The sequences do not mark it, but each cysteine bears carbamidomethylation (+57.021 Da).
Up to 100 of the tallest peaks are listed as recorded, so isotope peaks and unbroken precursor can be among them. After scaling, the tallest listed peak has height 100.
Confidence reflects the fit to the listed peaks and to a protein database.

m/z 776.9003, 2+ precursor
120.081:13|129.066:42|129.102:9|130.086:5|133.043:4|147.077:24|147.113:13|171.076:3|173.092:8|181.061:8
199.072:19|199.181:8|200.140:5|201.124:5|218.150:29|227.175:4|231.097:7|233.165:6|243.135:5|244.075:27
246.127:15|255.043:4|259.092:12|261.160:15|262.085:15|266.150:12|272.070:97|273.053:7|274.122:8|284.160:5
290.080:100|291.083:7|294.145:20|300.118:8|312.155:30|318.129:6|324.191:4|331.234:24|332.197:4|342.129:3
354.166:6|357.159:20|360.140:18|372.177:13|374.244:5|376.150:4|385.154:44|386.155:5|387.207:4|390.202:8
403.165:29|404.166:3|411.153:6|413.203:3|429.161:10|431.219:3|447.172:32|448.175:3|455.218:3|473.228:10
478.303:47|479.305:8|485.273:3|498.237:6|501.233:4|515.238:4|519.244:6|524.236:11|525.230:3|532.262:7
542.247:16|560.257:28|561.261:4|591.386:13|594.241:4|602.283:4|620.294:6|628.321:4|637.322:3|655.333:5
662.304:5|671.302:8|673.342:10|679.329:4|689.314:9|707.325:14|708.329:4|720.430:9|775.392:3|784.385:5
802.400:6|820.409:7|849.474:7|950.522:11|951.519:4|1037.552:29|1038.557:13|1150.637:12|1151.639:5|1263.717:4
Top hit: ECLLSTEEIFLAK
Match confidence: firm, 99%
PTMs: only the fixed ones; Molecular formula: C69H113N15O23S; Monoisotopic mass: 1551.7854 Da; Precursor mass error: +0.4 ppm; Share of listed intensity explained: 64%
Peak annotations: 120.081 F immonium; 129.102 y1-H2O; 130.086 y1-NH3; 133.043 C(cam) immonium; 147.113 y1; 199.181 internal LL-CO; 200.140 y2-H2O; 201.124 y2-NH3; 218.150 y2; 227.175 internal LL; 231.097 internal TE; 233.165 internal IF-CO; 243.135 internal EI; 246.127 internal CL-CO; 259.092 internal EE; 261.160 internal IF; 262.085 a2; 272.070 b2-H2O; 274.122 internal CL; 290.080 b2; 291.083 b2 isotope; 300.118 internal STE-H2O; 318.129 internal STE; 331.234 y3; 332.197 internal FLA; 342.129 internal TEE-H2O; 354.166 internal EEI-H2O; 360.140 internal TEE; 372.177 internal EEI; 374.244 internal IFL; 385.154 b3-H2O; 386.155 b3-H2O isotope; 387.207 internal CLL; 390.202 internal EIF; 403.165 b3; 404.166 b3 isotope; 447.172 internal STEE; 448.175 internal STEE isotope; 473.228 internal TEEI; 478.303 y4; 479.305 y4 isotope; 498.237 b4-H2O; 519.244 internal EEIF; 591.386 y5; 720.430 y6; 849.474 y7; 950.522 y8; 951.519 y8 isotope; 1037.552 y9; 1038.557 y9 isotope; 1150.637 y10; 1151.639 y10 isotope; 1263.717 y11

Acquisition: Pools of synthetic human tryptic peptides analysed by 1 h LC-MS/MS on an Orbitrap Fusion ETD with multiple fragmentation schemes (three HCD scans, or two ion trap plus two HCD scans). Fragmentation = HCD. Material: synthetic peptides.